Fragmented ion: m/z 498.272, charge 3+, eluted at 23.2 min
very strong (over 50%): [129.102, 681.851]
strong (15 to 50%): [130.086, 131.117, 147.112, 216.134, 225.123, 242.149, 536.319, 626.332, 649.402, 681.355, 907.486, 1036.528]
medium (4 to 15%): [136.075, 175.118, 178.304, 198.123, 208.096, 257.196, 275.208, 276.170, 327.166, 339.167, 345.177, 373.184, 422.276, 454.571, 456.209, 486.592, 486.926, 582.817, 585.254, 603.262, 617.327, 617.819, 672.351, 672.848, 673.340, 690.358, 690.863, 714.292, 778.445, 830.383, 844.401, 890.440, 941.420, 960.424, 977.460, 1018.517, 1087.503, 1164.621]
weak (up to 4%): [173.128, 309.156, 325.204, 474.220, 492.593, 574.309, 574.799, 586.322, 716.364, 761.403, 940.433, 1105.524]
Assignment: LQSKEEELNFKK, very strong, 99%
Modifications: none; Calculated monoisotopic mass: 1491.7933 Da; Intensity explained: 75%; Measured neutral mass: 1491.794 Da; Residues the ladder does not order: none
Labelled peaks: 147.112 -> y1, 275.208 -> y2, 422.276 -> y3, 536.319 -> y4, 649.402 -> y5, 325.204 -> y5^2+, 778.445 -> y6, 907.486 -> y7, 1036.528 -> y8, 1164.621 -> y9, 582.817 -> y9^2+, 626.332 -> y10^2+, 690.358 -> y11^2+, 242.149 -> b2, 586.322 -> b5, 844.401 -> b7, 129.102 -> y1-H2O, 130.086 -> y1-NH3, 257.196 -> y2-H2O, 1018.517 -> y8-H2O, 574.309 -> y9-NH3^2+, 617.327 -> y10-H2O^2+, 617.819 -> y10-NH3^2+, 681.355 -> y11-H2O^2+, 681.851 -> y11-NH3^2+, 225.123 -> b2-NH3, 492.593 -> precursor-NH3^3+, 198.123 -> internal SK-H2O, 216.134 -> internal SK, 276.170 -> internal FK, 327.166 -> internal SKE-H2O, 345.177 -> internal SKE, 474.220 -> internal SKEE, 690.863 -> y11^2+ isotope

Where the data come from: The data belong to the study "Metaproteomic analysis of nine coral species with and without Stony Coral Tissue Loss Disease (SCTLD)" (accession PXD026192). Metaproteomic survey of the coral holobiont in nine reef-building coral species sampled as apparently healthy colonies or colonies with Stony Coral Tissue Loss Disease (SCTLD), to find molecular traits of disease progression shared across species. The runs here cover six species. Experimental condition: organism: Meandrina meandrites; material: coral nubbin (tissue with skeleton). Protease: trypsin. Instrument: Orbitrap Fusion Lumos.